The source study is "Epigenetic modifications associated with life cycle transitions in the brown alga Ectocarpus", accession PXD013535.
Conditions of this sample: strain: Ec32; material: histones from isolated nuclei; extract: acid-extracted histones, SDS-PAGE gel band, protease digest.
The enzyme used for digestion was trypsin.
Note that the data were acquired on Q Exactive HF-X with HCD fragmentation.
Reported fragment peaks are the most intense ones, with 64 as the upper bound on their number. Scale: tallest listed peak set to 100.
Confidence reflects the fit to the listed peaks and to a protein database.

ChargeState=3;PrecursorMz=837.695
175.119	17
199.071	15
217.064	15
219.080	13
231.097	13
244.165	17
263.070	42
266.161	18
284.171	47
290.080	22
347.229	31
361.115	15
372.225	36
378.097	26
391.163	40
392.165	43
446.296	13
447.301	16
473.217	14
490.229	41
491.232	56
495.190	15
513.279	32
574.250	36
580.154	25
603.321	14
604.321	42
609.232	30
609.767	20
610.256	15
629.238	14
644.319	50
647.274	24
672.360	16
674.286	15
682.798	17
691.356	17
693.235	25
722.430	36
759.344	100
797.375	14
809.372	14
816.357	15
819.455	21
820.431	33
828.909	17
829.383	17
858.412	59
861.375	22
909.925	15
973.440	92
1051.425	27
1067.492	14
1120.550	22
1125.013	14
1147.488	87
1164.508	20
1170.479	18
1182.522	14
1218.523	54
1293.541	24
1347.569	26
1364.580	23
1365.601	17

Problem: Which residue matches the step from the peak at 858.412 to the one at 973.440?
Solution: The peaks are 115.028 apart, matching aspartate (D) with residue mass 115.027.

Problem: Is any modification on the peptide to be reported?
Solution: Yes, specifically oxidation on M1 and propionamide on C13.

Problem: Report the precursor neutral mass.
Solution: 2510.063 Da; that is (m/z − 1.00728) times 3.

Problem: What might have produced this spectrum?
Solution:
1. M[Oxidation]DDSDLKTELEAC[Propionamide]DVDMTQHK [0.90]

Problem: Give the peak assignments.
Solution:
199.071 b2-CH4SO
231.097 internal TE
263.070 b2
266.161 y2-H2O
284.171 y2
290.080 internal C[Propionamide]D
361.115 internal AC[Propionamide]D
378.097 b3
513.279 y4
574.250 y9^2+
580.154 b5
609.767 y10^2+
629.238 b6-CH4SO
644.319 y5
647.274 b11^2+
674.286 y11^2+
682.798 b12^2+
693.235 b6
759.344 y6
816.357 parent-CH4SO^3+
858.412 y7
909.925 y15^2+
973.440 y8
1051.425 b9
1067.492 y18^2+
1125.013 y19^2+
1147.488 y9
1164.508 b10
1182.522 y20^2+
1218.523 y10
1293.541 b11
1347.569 y11
1364.580 b12